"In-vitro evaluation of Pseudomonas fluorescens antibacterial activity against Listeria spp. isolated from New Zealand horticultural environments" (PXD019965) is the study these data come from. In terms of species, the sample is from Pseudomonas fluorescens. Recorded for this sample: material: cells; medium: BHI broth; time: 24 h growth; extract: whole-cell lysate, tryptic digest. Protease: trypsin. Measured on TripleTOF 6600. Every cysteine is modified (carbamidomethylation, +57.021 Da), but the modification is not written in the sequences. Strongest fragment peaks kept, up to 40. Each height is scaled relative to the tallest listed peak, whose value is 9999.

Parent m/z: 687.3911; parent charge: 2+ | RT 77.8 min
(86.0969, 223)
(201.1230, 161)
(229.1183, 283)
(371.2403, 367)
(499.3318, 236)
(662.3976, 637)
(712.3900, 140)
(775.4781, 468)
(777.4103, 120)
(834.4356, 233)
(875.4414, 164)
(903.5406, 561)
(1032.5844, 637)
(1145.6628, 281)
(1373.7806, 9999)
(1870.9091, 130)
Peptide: DLLEQLYKPVR
P(correct): 0.99
Molecular formula: C63H104N16O18 | Error: -2.8 ppm | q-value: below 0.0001 | Order not shown by the fragments: D1-L2, P9-R11
Assignments: 86.0969 imm(L/I); 201.1230 a2; 229.1183 b2; 371.2403 y3; 499.3318 y4; 662.3976 y5; 712.3900 b6; 775.4781 y6; 875.4414 b7; 903.5406 y7; 1032.5844 y8; 1145.6628 y9; 1373.7806 p